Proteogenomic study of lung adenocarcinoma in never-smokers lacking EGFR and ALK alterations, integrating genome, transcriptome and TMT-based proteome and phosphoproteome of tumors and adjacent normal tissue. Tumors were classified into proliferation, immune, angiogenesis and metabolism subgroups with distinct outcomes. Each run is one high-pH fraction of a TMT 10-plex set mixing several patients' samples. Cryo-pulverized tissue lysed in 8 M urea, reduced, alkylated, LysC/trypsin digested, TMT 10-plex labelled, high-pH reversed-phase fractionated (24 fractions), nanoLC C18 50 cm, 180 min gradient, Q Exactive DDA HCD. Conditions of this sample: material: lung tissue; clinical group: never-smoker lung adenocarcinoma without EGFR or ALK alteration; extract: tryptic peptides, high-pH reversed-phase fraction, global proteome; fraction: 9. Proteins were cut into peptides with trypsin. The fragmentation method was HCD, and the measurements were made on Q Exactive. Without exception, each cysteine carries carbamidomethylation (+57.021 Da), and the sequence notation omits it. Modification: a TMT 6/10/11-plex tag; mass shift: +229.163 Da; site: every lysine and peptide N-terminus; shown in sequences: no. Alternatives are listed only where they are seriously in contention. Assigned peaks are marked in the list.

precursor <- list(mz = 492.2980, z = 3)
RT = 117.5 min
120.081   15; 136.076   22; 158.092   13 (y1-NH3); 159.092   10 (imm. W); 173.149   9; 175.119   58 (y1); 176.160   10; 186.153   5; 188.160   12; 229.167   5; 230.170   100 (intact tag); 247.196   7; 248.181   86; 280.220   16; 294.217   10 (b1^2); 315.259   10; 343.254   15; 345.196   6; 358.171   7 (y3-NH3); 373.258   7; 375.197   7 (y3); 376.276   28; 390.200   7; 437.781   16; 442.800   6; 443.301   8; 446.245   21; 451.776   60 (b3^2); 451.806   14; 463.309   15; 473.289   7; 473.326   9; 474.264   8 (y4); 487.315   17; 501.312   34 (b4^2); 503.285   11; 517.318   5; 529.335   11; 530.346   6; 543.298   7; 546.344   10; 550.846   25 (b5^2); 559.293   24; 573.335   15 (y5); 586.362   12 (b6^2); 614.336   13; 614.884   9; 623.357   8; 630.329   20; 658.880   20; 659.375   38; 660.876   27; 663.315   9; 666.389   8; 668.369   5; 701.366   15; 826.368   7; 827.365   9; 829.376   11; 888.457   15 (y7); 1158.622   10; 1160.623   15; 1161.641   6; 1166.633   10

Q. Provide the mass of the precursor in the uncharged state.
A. Take the m/z, subtract 1.00728, multiply what remains by 3, and you get 1473.872 Da.

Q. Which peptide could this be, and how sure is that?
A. KWEVVAER
Conf.: secure, 99%

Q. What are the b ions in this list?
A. b1, b3, b4, b5 and b6.

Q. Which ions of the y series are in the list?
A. y1, y3, y4, y5 and y7.

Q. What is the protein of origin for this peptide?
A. DNA polymerase subunit gamma-1 (POLG, P54098), residues 1040 to 1047.

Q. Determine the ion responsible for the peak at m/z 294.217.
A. Ion: b1^2. m/z: 294.217. Corresponds to the first residue (K), charge 2+.